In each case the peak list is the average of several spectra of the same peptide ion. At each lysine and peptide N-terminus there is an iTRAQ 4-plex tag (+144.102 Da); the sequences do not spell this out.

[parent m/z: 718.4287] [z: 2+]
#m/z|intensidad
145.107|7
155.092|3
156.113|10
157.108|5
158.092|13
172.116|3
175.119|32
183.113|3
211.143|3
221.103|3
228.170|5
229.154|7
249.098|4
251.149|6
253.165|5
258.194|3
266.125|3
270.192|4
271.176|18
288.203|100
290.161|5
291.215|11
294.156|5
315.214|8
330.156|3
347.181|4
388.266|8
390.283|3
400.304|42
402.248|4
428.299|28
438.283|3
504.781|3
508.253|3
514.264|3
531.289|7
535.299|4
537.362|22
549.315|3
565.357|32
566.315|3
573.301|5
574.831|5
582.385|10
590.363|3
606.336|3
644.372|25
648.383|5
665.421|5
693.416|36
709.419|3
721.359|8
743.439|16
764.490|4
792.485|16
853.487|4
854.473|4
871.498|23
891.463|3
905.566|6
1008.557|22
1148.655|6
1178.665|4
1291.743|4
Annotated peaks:
- 175.119: y1 +R
- 288.203: y2 +L
- 531.289: y4 +QD
- 644.372: y5 +L
- 743.439: y6 +V
- 871.498: y7 +Q
- 1008.557: y8 +H
- 504.781: y8^2
- 1178.665: y10 +GL
- 258.194: b1 +L
- 315.214: b2 +G
- 428.299: b3 +L
- 565.357: b4 +H
- 693.416: b5 +Q
- 792.485: b6 +V
- 905.566: b7 +L
- 1148.655: b9 +QD
- 574.831: b9^2
- 157.108: y1-H2O
- 158.092: y1-NH3
- 270.192: y2-H2O
- 271.176: y2-NH3
- 514.264: y4-NH3
- 853.487: y7-H2O
- 854.473: y7-NH3
- 566.315: b9-NH3^2
- 400.304: a3
- 537.362: a4
- 665.421: a5
- 764.490: a6
- 709.419: p-H2O^2
- 251.149: internal LH
- 266.125: internal HQ
- 145.107: tag ion
Candidate sequences:
  LGLHQVLQDLR (very high)
Explained intensity: 79%

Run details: organism=Plasmodium falciparum. For these spectra the fragmentation method was HCD.